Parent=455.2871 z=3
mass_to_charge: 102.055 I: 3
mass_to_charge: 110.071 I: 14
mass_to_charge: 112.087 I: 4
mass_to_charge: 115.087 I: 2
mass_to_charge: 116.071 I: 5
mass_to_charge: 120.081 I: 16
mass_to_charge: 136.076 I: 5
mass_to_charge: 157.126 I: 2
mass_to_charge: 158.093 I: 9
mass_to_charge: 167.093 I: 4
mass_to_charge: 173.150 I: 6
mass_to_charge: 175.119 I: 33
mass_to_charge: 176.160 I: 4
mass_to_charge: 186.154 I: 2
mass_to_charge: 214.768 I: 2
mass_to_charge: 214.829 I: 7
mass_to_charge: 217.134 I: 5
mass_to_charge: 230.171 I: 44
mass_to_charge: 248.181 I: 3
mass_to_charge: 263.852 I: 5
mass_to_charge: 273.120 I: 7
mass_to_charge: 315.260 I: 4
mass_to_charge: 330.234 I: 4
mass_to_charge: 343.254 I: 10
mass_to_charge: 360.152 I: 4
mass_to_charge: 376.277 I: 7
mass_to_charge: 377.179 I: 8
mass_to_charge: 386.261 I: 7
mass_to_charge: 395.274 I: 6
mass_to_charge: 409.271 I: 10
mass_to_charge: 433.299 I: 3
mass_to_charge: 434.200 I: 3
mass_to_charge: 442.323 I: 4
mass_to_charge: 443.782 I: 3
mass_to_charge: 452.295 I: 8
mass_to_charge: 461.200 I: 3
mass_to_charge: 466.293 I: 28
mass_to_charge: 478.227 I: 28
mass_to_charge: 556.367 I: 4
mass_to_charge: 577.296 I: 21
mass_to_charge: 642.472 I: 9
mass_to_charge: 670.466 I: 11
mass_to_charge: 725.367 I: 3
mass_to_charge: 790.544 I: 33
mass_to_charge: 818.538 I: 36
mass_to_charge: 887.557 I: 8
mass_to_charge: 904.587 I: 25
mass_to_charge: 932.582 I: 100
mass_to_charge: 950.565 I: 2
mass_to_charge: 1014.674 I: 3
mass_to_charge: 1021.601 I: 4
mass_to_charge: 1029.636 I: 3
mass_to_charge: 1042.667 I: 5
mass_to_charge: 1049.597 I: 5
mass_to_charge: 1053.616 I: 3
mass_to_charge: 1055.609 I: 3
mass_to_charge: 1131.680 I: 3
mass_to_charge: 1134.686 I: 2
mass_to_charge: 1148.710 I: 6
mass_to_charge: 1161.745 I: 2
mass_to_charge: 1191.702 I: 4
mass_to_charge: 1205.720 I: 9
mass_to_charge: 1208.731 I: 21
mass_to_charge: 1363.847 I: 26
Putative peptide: [TMT6plex]-LVNEK[TMT6plex]FR 90%
Modified residues: a TMT 6/10/11-plex tag on the N-terminus and a TMT 6/10/11-plex tag on K5; Chemical formula: C57[13C]8H108N14[15N]2O15; Monoisotopic mass: 1362.8389 Da; Mass error: +0.4 ppm; Share of listed intensity explained: 25%; Cleavages seen: 5 of 6; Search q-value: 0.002; From protein: Septin-9 (SEPTIN9, Q9UHD8); Species: Homo sapiens; Order not fixed by the main ion series: E4-K5
Assignments:
imm(E)	102.06
imm(R-NH3)	112.09
imm(F)	120.08
y1-NH3	158.09
y1	175.12
whole tag	230.17
a1	315.26
b1	343.25
b2	442.32
b3	556.37
a5	1014.67
y6	1021.60
b5	1042.67
parent	1363.85

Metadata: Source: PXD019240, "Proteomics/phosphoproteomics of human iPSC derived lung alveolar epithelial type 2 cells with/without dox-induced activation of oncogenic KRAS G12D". The biological source of the sample is Homo sapiens. Peptides were produced with trypsin as the protease. Acquisition was done on Q Exactive HF-X. Fragment peaks have been charge-reduced to 1+ wherever their charge could be determined.